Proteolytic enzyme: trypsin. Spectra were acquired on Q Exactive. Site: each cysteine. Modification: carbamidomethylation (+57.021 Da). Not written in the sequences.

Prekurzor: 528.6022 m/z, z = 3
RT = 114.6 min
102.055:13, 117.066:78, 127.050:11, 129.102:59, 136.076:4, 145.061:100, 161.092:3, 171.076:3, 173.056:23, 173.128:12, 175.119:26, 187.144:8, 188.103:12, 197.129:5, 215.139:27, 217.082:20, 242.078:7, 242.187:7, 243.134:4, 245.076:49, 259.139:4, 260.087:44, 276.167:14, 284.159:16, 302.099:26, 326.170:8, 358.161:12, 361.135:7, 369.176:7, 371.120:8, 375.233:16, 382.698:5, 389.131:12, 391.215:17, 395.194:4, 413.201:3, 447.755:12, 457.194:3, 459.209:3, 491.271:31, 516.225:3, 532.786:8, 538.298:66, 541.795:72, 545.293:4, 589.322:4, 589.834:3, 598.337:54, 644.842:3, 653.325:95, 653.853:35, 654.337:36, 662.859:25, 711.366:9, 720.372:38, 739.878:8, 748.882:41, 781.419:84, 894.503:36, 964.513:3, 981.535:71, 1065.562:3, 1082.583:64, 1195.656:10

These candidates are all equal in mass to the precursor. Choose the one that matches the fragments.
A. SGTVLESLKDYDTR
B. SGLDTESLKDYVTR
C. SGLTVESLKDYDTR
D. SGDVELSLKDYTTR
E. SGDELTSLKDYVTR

E. In terms of matched b and y ions, the counts are 5 for A, 14 for B, 5 for C, 7 for D and 20 for E.

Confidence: 0.99
Peak assignments:
y1	175.119
y2	276.167
y3	375.233
y4	538.298
y5	653.325
y6	781.419
y6^2	391.215
y7	894.503
y7^2	447.755
y8	981.535
y8^2	491.271
y9	1082.583
y9^2	541.795
y10^2	598.337
y11^2	662.859
y12^2	720.372
y13^2	748.882
b2	145.061
b3	260.087
b4	389.131
y2-NH3	259.139
y6-NH3^2	382.698
y8-NH3	964.513
y9-NH3	1065.562
y9-H2O^2	532.786
y11-H2O^2	653.853
y12-H2O^2	711.366
y13-H2O^2	739.878
b2-H2O	127.050
b3-H2O	242.078
b4-H2O	371.120
a2	117.066
a4	361.135
int. GD	173.056
int. LT-CO	187.144
int. LT-H2O	197.129
int. LT	215.139
int. DE-CO	217.082
int. LK	242.187
int. EL	243.134
int. DE	245.076
int. GDE	302.099
int. DEL	358.161
int. DELT	459.209
imm. E	102.055
imm. Y	136.076